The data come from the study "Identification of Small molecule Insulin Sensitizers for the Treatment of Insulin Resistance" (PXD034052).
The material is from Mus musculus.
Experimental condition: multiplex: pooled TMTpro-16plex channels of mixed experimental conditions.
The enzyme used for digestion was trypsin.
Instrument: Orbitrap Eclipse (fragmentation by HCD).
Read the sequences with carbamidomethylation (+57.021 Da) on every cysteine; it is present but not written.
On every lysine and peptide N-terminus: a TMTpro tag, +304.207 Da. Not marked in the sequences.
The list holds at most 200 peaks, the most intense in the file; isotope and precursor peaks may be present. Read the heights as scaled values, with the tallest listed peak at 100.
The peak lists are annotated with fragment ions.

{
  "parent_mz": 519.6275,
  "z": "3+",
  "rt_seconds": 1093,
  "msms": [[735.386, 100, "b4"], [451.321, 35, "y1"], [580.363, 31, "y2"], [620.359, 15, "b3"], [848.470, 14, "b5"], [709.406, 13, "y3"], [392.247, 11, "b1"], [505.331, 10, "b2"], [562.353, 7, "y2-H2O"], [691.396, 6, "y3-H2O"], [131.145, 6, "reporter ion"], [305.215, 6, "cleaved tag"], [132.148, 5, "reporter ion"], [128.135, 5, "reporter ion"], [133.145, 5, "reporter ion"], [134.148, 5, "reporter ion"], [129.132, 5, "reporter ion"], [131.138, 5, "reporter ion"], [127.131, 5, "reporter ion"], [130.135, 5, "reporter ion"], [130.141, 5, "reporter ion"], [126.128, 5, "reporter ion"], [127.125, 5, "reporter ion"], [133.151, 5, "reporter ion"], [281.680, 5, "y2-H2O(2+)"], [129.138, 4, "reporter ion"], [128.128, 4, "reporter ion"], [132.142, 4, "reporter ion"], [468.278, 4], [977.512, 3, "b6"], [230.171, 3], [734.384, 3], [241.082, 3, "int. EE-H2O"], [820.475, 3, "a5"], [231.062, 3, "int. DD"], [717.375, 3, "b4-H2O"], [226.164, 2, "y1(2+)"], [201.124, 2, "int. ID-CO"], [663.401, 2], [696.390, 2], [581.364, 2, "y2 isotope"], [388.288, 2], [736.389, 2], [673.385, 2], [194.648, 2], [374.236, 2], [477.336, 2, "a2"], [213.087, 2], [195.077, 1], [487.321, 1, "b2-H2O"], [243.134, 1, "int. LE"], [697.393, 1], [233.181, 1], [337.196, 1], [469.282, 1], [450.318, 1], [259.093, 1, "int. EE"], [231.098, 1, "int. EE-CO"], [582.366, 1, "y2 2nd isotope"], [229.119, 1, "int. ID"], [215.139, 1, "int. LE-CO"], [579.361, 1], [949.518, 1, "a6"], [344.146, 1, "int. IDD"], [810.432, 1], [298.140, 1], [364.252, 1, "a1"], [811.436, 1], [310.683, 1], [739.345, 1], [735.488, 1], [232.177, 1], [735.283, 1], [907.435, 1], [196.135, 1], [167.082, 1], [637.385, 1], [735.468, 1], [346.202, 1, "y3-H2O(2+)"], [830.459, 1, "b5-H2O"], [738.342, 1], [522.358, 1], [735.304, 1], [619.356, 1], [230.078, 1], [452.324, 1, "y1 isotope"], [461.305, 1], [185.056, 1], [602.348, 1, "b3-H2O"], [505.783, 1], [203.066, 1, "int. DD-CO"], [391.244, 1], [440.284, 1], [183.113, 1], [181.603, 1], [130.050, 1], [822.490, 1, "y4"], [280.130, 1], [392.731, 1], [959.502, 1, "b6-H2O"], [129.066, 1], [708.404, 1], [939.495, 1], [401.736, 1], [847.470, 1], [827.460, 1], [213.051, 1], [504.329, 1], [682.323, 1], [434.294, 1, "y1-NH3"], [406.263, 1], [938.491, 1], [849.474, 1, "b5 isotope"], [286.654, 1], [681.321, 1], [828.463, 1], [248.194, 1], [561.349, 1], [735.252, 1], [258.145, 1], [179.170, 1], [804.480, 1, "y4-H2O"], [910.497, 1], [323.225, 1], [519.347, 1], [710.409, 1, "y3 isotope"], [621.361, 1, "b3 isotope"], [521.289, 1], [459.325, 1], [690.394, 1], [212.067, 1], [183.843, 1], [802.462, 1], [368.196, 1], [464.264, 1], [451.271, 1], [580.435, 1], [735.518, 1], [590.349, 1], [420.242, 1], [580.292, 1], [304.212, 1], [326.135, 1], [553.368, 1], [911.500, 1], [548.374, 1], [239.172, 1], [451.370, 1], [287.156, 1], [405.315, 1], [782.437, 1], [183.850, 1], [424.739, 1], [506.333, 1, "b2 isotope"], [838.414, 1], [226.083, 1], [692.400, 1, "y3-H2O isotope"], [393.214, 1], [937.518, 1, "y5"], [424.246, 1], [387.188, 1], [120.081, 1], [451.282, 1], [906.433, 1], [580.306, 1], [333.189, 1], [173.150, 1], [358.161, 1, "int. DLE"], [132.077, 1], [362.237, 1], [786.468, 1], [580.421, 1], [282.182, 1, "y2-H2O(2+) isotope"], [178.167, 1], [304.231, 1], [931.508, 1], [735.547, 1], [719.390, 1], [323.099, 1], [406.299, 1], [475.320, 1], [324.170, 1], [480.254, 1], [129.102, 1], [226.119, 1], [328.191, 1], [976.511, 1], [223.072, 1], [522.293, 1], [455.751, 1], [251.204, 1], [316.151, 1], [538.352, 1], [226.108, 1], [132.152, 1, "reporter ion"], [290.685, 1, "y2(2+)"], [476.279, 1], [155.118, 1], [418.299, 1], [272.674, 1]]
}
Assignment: SIDDLEEK (confidence 99%)
Precursor mass error: +1.0 ppm
Intensity explained: 84%
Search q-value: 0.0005